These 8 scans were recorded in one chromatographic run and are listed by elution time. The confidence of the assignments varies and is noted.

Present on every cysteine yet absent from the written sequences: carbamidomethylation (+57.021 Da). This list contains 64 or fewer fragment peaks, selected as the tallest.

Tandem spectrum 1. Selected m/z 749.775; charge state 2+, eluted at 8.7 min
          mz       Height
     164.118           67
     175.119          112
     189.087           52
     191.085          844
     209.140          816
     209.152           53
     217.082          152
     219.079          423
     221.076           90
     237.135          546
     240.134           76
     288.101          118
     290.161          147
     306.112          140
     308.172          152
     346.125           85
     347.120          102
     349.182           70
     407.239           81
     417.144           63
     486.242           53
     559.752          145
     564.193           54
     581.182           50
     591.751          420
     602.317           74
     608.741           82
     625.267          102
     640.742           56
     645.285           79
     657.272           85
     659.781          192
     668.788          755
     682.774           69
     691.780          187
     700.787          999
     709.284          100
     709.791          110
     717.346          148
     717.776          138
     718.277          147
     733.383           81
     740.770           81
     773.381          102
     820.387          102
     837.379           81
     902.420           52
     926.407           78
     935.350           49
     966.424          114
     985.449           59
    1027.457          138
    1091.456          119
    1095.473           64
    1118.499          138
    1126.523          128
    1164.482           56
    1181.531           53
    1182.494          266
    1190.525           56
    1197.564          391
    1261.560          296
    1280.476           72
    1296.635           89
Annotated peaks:
221.076,y2
935.350,y8
1280.476,y11
640.742,y11++
219.079,b2
306.112,b3
564.193,b5
820.387,b7
347.120,y4-H2O
581.182,y6-H3PO4
709.284,y7-H3PO4
837.379,y8-H3PO4
966.424,y9-H3PO4
1095.473,y10-H3PO4
1182.494,y11-H3PO4
591.751,y11-H3PO4++
608.741,y11-CH4SO++
657.272,y12-H3PO4++
288.101,b3-H2O
417.144,b4-H2O
191.085,a2
700.787,p-H3PO4++
717.776,p-CH4SO++
740.770,p-H2O++
189.087,int(SE-CO)
217.082,int(SE)
346.125,int(SEE)
718.277,p-CH4SO++ 13C
Best hit: SMSEEKKS(ph)M(ox)GSSD
Estimated probability: 0.60
Also possible: SMSEEKKSM(ox)GS(ph)SD (prob. 0.30); SMSEEKKSM(ox)GSS(ph)D (prob. 0.05)
Same sequence; the site is what is uncertain.

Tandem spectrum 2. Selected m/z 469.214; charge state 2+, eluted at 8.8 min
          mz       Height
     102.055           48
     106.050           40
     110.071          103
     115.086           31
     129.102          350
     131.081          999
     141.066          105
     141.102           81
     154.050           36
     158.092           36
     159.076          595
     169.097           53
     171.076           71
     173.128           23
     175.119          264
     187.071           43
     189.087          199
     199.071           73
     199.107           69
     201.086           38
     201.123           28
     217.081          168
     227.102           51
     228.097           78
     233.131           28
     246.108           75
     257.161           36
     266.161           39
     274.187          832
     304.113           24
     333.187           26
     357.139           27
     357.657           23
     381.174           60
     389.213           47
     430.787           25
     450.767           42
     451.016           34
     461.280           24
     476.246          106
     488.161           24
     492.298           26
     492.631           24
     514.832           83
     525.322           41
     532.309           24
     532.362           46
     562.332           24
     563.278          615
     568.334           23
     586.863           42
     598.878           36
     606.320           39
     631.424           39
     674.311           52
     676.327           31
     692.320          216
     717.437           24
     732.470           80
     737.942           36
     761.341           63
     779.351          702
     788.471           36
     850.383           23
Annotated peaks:
175.119,y1
389.213,y3
476.246,y4
563.278,y5
692.320,y6
779.351,y7
159.076,b2
246.108,b3
158.092,y1-NH3
674.311,y6-H2O
761.341,y7-H2O
381.174,y7-H2O++
141.066,b2-H2O
228.097,b3-H2O
357.139,b4-H2O
131.081,a2
189.087,int(SE-CO)
199.071,int(SE-H2O)
217.081,int(SE)
304.113,int(SES)
102.055,immonium E
Best hit: TGSESSVDR
Estimated probability: 0.85
Also possible: TGSESSDVR (prob. 0.10)
These differ by one swap of neighbours.

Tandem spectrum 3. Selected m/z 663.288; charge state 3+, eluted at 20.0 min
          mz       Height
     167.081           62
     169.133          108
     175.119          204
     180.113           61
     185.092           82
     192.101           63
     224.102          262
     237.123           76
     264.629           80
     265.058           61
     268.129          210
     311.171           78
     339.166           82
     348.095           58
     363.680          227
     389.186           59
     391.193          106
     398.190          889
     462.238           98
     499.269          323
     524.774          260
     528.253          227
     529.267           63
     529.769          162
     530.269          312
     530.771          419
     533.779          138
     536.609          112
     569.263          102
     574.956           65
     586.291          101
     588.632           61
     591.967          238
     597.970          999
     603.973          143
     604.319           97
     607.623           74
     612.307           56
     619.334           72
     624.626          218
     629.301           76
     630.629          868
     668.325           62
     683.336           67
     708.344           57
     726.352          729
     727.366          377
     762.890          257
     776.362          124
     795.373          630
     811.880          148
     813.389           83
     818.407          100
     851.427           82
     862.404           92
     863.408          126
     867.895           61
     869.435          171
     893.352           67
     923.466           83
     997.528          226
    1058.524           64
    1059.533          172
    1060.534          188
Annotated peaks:
175.119,y1
391.193,y3
528.253,y4
264.629,y4++
629.301,y5
726.352,y6
363.680,y6++
893.352,y7
668.325,y11++
776.362,y13++
811.880,y14++
862.404,y15++
607.623,y16+++
265.058,b2
708.344,y6-H2O
795.373,y7-H3PO4
398.190,y7-H3PO4++
923.466,y8-H3PO4
462.238,y8-H3PO4++
619.334,y11-H3PO4++
727.366,y13-H3PO4++
762.890,y14-H3PO4++
167.081,b2-H3PO4
268.129,b3-H3PO4
348.095,b3-H2O
339.166,b4-H3PO4
683.336,b7-H3PO4
869.435,b9-H3PO4
997.528,b10-H3PO4
499.269,b10-H3PO4++
630.629,p-H3PO4+++
Best hit: S(ph)PTASEKSVKS(ph)PTHSER
Estimated probability: 0.99

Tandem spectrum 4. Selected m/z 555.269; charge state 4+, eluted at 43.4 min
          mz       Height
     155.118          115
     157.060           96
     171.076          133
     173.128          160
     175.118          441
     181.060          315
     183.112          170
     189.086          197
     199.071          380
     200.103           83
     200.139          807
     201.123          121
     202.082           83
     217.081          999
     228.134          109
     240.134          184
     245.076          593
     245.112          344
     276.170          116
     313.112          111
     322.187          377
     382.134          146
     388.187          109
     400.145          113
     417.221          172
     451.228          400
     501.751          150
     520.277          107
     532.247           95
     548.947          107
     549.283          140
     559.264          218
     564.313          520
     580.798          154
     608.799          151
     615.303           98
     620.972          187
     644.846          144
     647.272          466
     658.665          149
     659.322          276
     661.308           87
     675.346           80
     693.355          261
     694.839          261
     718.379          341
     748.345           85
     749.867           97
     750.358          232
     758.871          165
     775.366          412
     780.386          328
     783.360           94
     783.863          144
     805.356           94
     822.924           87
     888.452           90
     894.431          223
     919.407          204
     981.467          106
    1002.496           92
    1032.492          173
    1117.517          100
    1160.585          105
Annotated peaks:
175.118,y1
417.221,y3
532.247,y4
647.272,y5
775.366,y6
388.187,y6++
888.452,y7
1002.496,y8
501.751,y8++
1117.517,y9
559.264,y9++
659.322,y11++
694.839,y12++
758.871,y13++
822.924,y14++
548.947,y14+++
620.972,y16+++
658.665,y17+++
245.076,b2
749.867,y13-H2O++
750.358,y13-NH3++
217.081,a2
173.128,int(IS-CO)
183.112,int(IS-H2O)
200.103,int(QA)
200.139,int(NL-CO)
201.123,int(IS)
228.134,int(NL)
549.283,y14+++ 13C
Best hit: DEISEKQATVDNLKDDNQR
Estimated probability: 0.99

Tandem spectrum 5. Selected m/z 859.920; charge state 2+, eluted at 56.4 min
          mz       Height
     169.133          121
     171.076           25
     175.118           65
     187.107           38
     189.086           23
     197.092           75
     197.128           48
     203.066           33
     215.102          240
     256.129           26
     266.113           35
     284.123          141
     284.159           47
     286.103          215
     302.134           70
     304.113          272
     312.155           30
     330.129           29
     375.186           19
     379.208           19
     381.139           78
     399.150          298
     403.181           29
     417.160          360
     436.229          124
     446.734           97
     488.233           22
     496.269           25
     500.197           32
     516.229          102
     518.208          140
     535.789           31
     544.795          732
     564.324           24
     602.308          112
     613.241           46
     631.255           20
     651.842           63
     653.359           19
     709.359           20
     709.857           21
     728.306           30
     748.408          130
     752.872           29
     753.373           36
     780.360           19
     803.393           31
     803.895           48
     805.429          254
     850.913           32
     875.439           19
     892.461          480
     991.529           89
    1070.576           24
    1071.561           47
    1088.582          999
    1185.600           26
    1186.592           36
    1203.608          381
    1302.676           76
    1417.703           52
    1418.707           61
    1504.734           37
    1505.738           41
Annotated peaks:
175.118,y1
379.208,y3
436.229,y4
564.324,y5
748.408,y7
805.429,y8
892.461,y9
446.734,y9++
991.529,y10
496.269,y10++
1088.582,y11
544.795,y11++
1203.608,y12
602.308,y12++
1302.676,y13
651.842,y13++
1417.703,y14
709.359,y14++
1504.734,y15
752.872,y15++
803.393,y16++
215.102,b2
302.134,b3
417.160,b4
516.229,b5
631.255,b6
728.306,b7
875.439,y9-NH3
1070.576,y11-H2O
1071.561,y11-NH3
535.789,y11-H2O++
1185.600,y12-H2O
1186.592,y12-NH3
197.092,b2-H2O
284.123,b3-H2O
399.150,b4-H2O
613.241,b6-H2O
187.107,a2
488.233,a5
850.913,p-H2O++
169.133,int(PV-CO)
171.076,int(TS-H2O)
189.086,int(TS)
197.128,int(PV)
203.066,int(SD)
284.159,int(PVS)
286.103,int(TSD-H2O)
304.113,int(TSD)
312.155,int(VDP)
330.129,int(DVD)
403.181,int(TSDV)
709.857,y14++ 13C
753.373,y15++ 13C
803.895,y16++ 13C
1418.707,y14 13C
1505.738,y15 13C
Best hit: (ac)-ATSDVDPVSGPSKGGFR
Estimated probability: 0.99

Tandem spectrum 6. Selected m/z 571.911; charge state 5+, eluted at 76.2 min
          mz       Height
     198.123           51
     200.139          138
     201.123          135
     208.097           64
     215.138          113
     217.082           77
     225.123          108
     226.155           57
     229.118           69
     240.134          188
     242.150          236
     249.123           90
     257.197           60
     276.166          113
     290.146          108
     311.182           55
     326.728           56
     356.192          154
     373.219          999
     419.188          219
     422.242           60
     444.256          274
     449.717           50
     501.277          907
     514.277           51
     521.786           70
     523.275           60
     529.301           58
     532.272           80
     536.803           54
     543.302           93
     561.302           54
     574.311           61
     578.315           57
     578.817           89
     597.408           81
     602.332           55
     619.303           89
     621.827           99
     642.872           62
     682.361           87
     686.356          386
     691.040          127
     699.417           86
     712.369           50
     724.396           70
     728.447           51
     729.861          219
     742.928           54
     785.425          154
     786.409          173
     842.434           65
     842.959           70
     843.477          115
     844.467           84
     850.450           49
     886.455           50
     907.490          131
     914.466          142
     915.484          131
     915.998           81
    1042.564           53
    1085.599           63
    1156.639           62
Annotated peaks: no assignments
Best hit: no reliable match

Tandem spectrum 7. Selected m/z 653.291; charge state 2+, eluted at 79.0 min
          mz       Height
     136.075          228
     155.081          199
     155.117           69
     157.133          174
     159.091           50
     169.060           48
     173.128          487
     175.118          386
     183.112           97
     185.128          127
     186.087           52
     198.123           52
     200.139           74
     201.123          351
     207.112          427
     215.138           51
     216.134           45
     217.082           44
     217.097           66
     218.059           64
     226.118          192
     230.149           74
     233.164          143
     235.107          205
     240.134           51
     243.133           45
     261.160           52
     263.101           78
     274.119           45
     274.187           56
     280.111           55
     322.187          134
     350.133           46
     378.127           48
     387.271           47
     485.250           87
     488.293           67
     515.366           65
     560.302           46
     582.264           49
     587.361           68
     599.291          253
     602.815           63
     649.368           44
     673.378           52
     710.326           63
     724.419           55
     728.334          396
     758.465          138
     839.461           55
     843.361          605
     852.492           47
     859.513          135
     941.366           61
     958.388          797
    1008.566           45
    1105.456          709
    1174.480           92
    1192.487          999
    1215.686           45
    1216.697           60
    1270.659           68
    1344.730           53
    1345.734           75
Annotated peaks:
175.118,y1
322.187,y2
485.250,y3
599.291,y4
728.334,y5
843.361,y6
958.388,y7
1105.456,y8
1192.487,y9
201.123,b2
582.264,y4-NH3
710.326,y5-H2O
941.366,y7-NH3
1174.480,y9-H2O
183.112,b2-H2O
173.128,a2
207.112,int(SF-CO)
217.097,int(SF-H2O)
235.107,int(SF)
263.101,int(FD)
350.133,int(SFD)
378.127,int(FDD)
136.075,immonium Y
Best hit: ISFDDENYFR
Estimated probability: 0.99

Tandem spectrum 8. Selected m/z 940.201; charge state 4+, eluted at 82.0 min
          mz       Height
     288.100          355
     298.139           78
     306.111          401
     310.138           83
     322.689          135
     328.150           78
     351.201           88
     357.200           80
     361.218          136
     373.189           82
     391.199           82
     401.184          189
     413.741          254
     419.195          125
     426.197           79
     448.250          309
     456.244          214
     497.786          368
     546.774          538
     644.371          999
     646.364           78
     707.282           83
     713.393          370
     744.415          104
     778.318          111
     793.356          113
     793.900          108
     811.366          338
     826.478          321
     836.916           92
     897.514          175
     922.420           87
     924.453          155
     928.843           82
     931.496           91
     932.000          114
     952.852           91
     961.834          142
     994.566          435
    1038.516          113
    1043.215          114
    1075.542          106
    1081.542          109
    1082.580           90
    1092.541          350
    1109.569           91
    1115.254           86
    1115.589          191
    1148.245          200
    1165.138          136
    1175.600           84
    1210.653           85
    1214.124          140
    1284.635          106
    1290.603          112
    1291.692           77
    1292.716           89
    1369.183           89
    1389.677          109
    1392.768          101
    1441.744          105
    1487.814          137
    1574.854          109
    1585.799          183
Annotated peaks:
361.218,y3
448.250,y4
644.371,y6
322.689,y6++
811.366,y7
924.453,y8
1092.541,y10
546.774,y10++
306.111,b3
419.195,b4
707.282,b6
778.318,b7
713.393,y7-H3PO4
793.356,y7-H2O
357.200,y7-H3PO4++
826.478,y8-H3PO4
413.741,y8-H3PO4++
897.514,y9-H3PO4
994.566,y10-H3PO4
497.786,y10-H3PO4++
1290.603,y12-H2O
1389.677,y13-H2O
1585.799,y15-H2O
793.900,y15-NH3++
836.916,y16-H3PO4++
1214.124,y23-H3PO4++
1441.744,y27-H3PO4++
288.100,b3-H2O
401.184,b4-H2O
1284.635,b24-H3PO4++
391.199,a4
298.139,int(EPA)
310.138,int(PTE-H2O)
328.150,int(PTE)
456.244,int(PTEK)
Best hit: AM(ox)SLQCAPTEKPLSDTIKS(ph)PVVSEPAIS(ph)PVSSVR
Estimated probability: 0.50
Also possible: AM(ox)SLQCAPTEKPLSDTIKSPVVS(ph)EPAIS(ph)PVSSVR (prob. 0.35)
Same sequence; the site is what is uncertain.

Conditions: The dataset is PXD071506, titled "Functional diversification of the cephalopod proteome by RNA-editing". The study's record names Homo sapiens and Doryteuthis pealeii. The study examines how extensive ADAR-mediated RNA editing (protein recoding) in the squid Doryteuthis pealeii reshapes the proteome, covering protein abundance, stability, subcellular localization, post-translational modifications and enzyme activity. It uses multi-protease abundance proteomics, phosphoproteomics and solvent-shift assays, with follow-up functional work on edited variants of the E3 ligase MARCHF5. Multi-protease digestion for abundance proteomics, phosphopeptide enrichment, and solvent-shift protein stability assays; LC-MS/MS on an Orbitrap Exploris 480. The protease here was trypsin. Measured on Orbitrap Exploris 480 (HCD).